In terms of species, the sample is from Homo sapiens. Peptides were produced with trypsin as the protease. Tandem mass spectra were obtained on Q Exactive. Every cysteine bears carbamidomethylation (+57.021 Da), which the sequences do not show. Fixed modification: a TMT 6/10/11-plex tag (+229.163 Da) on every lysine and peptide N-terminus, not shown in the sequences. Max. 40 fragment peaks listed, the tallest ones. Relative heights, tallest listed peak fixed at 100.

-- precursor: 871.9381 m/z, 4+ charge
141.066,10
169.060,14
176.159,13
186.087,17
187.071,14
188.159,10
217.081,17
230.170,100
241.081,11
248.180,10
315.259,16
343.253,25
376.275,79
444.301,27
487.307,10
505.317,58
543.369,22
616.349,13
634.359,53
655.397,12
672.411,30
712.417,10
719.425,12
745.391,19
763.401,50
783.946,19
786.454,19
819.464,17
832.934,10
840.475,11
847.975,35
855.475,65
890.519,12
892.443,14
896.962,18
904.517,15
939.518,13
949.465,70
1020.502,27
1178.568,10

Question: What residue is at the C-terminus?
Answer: Lysine [K].

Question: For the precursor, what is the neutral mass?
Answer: The calculation (m/z − 1.00728) × 4 returns 3483.723 Da.

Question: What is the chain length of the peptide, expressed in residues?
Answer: The peptide has 26 residues.

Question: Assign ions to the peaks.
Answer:
y1	376.275
y2	505.317
y3	634.359
y4	763.401
y5	892.443
y6	949.465
y7	1020.502
y9	1178.568
b1	343.253
b2	444.301
b3	543.369
b4	672.411
b5	786.454
b10++	832.934
b12++	896.962
y2-H2O	487.307
y3-H2O	616.349
y4-H2O	745.391
b6-H3PO4	855.475
b8-H3PO4++	655.397
b9-H3PO4++	719.425
b10-H3PO4++	783.946
b11-H3PO4++	819.464
b12-H3PO4++	847.975
b13-H3PO4++	904.517
a1	315.259
int EG-H2O	169.060
int GQ	186.087
int EG	187.071
int SE	217.081
int PKQE	712.417
int PKQEAG	840.475
intact tag	230.170

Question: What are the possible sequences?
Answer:
1) LTVENS[Phospho]PKQEAGISEGQGTAGEEEEK - 99%